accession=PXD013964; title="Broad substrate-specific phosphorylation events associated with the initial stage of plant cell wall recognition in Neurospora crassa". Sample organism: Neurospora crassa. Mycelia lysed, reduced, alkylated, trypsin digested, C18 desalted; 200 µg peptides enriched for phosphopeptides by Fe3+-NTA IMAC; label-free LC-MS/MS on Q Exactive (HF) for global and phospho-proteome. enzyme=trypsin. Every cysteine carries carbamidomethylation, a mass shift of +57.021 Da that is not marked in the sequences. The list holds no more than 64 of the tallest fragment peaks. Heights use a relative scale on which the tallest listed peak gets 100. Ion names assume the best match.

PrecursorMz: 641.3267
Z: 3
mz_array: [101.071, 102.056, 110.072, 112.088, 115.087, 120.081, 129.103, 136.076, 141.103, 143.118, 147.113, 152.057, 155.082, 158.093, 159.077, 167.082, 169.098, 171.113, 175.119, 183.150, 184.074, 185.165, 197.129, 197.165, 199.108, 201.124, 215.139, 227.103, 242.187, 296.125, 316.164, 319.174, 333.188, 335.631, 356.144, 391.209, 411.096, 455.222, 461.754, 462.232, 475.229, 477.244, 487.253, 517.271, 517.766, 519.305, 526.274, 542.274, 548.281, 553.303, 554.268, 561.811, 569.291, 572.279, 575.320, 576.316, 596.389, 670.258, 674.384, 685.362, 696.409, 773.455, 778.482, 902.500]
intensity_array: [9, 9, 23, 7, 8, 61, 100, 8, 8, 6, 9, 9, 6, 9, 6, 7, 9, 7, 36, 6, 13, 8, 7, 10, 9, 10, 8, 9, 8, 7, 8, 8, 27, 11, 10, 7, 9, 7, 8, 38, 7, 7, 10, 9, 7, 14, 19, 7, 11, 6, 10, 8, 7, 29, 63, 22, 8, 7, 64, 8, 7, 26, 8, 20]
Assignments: 101.07 imm Q; 102.06 imm E; 112.09 imm R-NH3; 158.09 y1-NH3; 175.12 y1; 242.19 b2; 316.16 y3-NH3; 333.19 y3; 356.14 int PEE; 461.75 b8-H3PO4^2+; 462.23 y4; 526.27 b9-H3PO4^2+; 575.32 y5; 674.38 y6; 696.41 b6-H3PO4; 773.46 y7; 902.50 y8
Candidate: KIKQES[+79.9663]PEEVVLESAR
Certainty: confident
Chemical formula: C79H137N22O31P | Precursor mass error: +1.3 ppm | Protein match: Lysine-specific histone demethylase Aof2 (NCU09120, Q7S2M8)